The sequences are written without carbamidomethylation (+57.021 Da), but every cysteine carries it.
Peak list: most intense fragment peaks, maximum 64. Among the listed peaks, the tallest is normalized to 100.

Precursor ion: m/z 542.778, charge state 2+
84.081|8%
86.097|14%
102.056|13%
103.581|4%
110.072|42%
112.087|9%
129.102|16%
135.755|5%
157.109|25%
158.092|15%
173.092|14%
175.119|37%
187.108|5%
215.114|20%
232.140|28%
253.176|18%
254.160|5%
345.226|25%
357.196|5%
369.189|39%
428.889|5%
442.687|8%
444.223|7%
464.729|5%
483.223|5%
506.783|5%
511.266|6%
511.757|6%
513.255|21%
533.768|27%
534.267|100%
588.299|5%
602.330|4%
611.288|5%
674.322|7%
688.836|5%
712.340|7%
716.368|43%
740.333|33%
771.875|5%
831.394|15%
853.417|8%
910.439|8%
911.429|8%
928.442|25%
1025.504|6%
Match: RPDNGAELGR
Posterior probability: 99%
Calculated monoisotopic mass: 1083.5421 Da | Matched intensity: 72% | Bond coverage: 8 of 9 | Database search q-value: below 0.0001 | Source protein: Phosphoenolpyruvate carboxylase (argE, Q0RT35) | Protein's organism: Frankia alni | Measured neutral mass: 1083.541 Da | Order not shown by the fragments: G5-A6
Ions assigned: immonium L/I at 86.097, immonium E at 102.056, immonium R-NH3 at 112.087, y1-H2O at 157.109, y1-NH3 at 158.092, y1 at 175.119, y2-NH3 at 215.114, y2 at 232.140, b2 at 254.160, y3 at 345.226, b3 at 369.189, y9++ at 464.729, prec-H2O++ at 533.768, prec-NH3++ at 534.267, y6 at 602.330, b6 at 611.288, a7 at 712.340, y7 at 716.368, b7 at 740.333, y8 at 831.394, b8 at 853.417, b9 at 910.439, y9-NH3 at 911.429, y9 at 928.442

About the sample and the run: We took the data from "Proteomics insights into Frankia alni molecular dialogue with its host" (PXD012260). Sample origin: Frankia alni ACN14a. Sample conditions: strain: ACN14a. The proteins had been digested by trypsin. Instrument: Q Exactive.